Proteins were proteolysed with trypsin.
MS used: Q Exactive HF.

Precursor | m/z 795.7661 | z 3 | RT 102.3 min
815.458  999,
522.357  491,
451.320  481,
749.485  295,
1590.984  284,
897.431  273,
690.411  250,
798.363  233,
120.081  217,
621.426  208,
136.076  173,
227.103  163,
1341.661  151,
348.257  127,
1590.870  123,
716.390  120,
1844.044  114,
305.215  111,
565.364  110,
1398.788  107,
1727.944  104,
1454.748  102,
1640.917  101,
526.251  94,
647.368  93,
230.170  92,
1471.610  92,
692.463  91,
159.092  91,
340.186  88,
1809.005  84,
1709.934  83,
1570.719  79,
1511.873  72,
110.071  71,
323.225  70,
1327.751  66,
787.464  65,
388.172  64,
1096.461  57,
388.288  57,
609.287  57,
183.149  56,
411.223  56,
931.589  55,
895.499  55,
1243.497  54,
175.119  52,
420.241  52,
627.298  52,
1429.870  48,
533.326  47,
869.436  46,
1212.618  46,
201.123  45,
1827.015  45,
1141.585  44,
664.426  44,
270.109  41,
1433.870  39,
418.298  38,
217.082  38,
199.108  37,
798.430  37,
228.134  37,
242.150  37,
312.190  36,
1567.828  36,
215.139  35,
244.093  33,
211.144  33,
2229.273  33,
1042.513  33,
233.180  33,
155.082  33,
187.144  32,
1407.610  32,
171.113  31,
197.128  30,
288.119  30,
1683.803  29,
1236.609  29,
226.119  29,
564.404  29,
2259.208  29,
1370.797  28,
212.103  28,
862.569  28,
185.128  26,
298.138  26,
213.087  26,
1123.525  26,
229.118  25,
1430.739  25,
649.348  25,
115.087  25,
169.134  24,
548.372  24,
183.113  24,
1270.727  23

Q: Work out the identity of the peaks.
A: 451.320 [y1], 522.357 [y2], 621.426 [y3], 692.463 [y4], 749.485 [y5], 862.569 [y6], 420.241 [b1], 533.326 [b2], 647.368 [b3], 798.363 [b4], 897.431 [b5], 1123.525 [b7], 1236.609 [b8], 869.436 [a5], 228.134 [internal GAV], 242.150 [internal LGA], 270.109 [internal ADT-H2O], 288.119 [internal ADT], 340.186 [internal PEI], 411.223 [internal PEIA], 526.251 [internal PEIAD], 627.298 [internal PEIADT], 305.215 [intact tag]

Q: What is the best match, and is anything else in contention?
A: [TMTpro]-DLNC[Trioxidation]VPEIADTLGAVAK[TMTpro] - 90%